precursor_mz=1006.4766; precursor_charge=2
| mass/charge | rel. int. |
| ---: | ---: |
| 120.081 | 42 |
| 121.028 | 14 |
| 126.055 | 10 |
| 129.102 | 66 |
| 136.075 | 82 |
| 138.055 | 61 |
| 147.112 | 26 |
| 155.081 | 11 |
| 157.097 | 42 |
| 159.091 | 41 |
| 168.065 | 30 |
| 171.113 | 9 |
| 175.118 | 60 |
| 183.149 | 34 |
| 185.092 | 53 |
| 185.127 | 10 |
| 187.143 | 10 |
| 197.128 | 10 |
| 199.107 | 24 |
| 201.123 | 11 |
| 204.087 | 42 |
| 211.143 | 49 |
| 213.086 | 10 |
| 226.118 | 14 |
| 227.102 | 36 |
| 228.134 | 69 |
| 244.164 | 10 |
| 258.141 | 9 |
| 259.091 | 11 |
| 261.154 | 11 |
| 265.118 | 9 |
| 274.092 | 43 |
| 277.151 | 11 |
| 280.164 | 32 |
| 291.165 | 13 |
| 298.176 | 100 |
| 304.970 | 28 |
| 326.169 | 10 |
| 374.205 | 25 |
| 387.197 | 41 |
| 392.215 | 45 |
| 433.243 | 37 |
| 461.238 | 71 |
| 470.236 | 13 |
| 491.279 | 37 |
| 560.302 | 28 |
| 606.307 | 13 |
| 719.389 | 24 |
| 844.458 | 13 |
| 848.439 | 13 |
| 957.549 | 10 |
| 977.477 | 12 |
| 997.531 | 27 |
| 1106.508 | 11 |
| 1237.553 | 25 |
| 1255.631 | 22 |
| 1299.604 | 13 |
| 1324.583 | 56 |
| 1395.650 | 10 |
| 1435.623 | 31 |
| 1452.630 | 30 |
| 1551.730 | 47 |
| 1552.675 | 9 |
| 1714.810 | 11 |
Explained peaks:
129.102	y1-H2O
136.075	Y immonium
147.112	y1
157.097	a2
183.149	int(PL-CO)
185.092	b2
201.123	int(VT)
211.143	int(PL)
228.134	int(VQ)
258.141	int(VTG)
259.091	int(EE)
280.164	b3-H2O
291.165	y3
298.176	b3
374.205	y4-H2O
392.215	y4
433.243	a4
461.238	b4
491.279	y5
560.302	b5
606.307	y6
719.389	y7
848.439	y8
977.477	y9
1106.508	y10
1237.553	y11
1324.583	y12
1435.623	y13-NH3
1452.630	y13
1551.730	y14
1714.810	y15
Peptide candidates: {"SPLYVQSMEEELDVTGSK": 0.99}
Error: -3.4 ppm | Matched intensity: 61% | Bonds covered: 15 of 17 | Precursor neutral mass: 2010.939 Da

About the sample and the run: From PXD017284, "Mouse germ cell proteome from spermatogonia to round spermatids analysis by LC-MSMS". Source organism: Mus musculus. Digested with trypsin. These are HCD spectra acquired on Q Exactive HF.